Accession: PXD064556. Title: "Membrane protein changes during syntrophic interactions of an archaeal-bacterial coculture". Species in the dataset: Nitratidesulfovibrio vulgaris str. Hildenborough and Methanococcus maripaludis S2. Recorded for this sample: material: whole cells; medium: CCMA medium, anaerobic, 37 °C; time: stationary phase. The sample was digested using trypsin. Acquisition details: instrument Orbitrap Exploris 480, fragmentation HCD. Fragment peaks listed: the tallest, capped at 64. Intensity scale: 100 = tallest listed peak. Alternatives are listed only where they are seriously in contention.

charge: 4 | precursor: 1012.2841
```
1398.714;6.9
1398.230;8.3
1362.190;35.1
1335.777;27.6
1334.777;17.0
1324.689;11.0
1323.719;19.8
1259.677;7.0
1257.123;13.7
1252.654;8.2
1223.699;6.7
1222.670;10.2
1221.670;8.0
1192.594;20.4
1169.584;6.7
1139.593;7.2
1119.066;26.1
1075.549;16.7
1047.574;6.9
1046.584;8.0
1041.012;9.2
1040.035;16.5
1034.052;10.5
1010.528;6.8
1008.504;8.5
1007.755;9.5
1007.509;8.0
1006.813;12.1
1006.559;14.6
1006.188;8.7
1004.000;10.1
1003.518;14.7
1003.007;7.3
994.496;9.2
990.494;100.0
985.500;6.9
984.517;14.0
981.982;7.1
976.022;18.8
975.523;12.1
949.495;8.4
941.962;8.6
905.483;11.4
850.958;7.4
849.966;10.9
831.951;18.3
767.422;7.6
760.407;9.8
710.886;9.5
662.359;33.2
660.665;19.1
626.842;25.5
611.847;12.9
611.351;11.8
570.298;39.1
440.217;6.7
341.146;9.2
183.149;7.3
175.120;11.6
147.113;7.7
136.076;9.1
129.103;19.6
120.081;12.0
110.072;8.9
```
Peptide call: LRDFIDHLEIAPIEFSAVPPGYLFEAGRHQPPEER
Estimated probability: 90%
Next best: none in contention
Calculated mass: 4045.0486 Da
Mass error: +14.5 ppm
Matched intensity: 60%
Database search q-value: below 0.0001
Protein match: Conserved domain protein (DVU_1985, Q72AK7)
Protein's organism: Nitratidesulfovibrio vulgaris
Observed mass: 4045.107 Da
Order taken from the database: L1-D6, H7-E9, P20-E34
Explained peaks: 110.072 immonium H, 120.081 immonium F, 136.076 immonium Y, 175.120 y1, 570.298 b9++, 626.842 b10++, 660.665 y17+++, 662.359 b11++, 710.886 b12++, 760.407 b6, 767.422 b13++, 831.951 b14++, 905.483 b15++, 941.962 y16++, 975.523 b17-H2O++, 976.022 b17-H2O++ M+1, 981.982 y17-NH3++, 984.517 b17++, 990.494 y17++, 1034.052 b18++, 1040.035 y18++, 1075.549 y19++, 1119.066 y20++, 1139.593 b9, 1192.594 y21++, 1257.123 y22++, 1323.719 b11, 1362.190 y24++